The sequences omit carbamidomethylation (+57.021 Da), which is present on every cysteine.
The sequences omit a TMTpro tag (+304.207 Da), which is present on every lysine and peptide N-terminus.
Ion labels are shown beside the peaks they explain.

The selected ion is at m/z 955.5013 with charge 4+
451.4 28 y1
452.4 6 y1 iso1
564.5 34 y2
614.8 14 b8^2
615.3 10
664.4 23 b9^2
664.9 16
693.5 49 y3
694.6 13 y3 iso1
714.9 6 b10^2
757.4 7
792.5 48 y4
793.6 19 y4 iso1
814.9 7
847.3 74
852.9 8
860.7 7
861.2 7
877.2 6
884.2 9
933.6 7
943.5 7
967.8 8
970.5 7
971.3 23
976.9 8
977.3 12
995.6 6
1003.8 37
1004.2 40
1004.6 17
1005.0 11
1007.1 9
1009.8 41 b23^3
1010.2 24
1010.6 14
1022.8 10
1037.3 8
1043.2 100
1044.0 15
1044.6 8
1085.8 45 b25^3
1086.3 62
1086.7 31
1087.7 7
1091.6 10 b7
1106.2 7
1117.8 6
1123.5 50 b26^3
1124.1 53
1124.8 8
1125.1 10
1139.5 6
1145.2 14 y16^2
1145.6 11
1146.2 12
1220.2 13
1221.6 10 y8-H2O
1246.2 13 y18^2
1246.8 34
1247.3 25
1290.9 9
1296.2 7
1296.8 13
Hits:
- VPMMSLQHVTTPYFRDEELSCTVVELK selected as M+1 (85%)
Modified residues: only the fixed ones
Calculated mass: 3816.9750 Da
Bonds covered: 9 of 26
Neutral mass: 3817.976 Da (M+1 peak)
Residues the ladder does not order: V1-Q7, P12-V23

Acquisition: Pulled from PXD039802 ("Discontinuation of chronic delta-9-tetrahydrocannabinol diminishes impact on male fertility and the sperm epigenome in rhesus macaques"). The sample derives from Macaca mulatta. Sample details: run type: fraction series; material: seminal fluid; mixed conditions: pre-THC, moderate THC, heavy THC and post-discontinuation samples plus pooled reference. The protease here was trypsin. Measurements were performed with Orbitrap Fusion as the instrument. MS2 resolution: low (0.5 m/z tolerance).